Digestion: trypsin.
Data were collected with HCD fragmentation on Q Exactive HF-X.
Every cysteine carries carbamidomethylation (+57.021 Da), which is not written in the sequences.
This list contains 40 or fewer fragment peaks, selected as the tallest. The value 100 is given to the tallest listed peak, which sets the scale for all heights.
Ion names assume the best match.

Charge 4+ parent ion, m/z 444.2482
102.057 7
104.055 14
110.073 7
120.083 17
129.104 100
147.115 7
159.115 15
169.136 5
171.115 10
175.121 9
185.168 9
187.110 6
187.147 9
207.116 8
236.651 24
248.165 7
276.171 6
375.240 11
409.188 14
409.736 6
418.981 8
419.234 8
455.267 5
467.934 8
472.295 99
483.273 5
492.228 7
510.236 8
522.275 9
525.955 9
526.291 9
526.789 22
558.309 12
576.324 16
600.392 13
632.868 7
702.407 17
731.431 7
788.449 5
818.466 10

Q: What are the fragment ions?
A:
- y_1, 175.12
- y_2, 276.17
- y_3, 375.24
- y_4, 472.30
- y_4++, 236.65
- y_5, 600.39
- y_6, 731.43
- y_7, 818.47
- y_7++, 409.74
- y_8++, 483.27
- y_9++, 526.79
- y_10++, 576.32
- y_11++, 632.87
- y_12+++, 467.93
- y_14+++, 525.96
- y_15+++, 558.31
- y_15++++, 418.98
- b_5, 510.24
- y_4-NH3, 455.27
- b_5-H2O, 492.23
- a_2, 171.12
- int. VS-CO, 159.12
- int. VS, 187.11
- int. PSSH, 409.19
- int. PSSHI, 522.28
- M immonium, 104.06
- H immonium, 110.07
- F immonium, 120.08
- y_15++++ isotope, 419.23
- y_14+++ isotope, 526.29

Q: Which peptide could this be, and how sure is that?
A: TPSSHIVSFSMKPVTR
Estimated confidence: 90%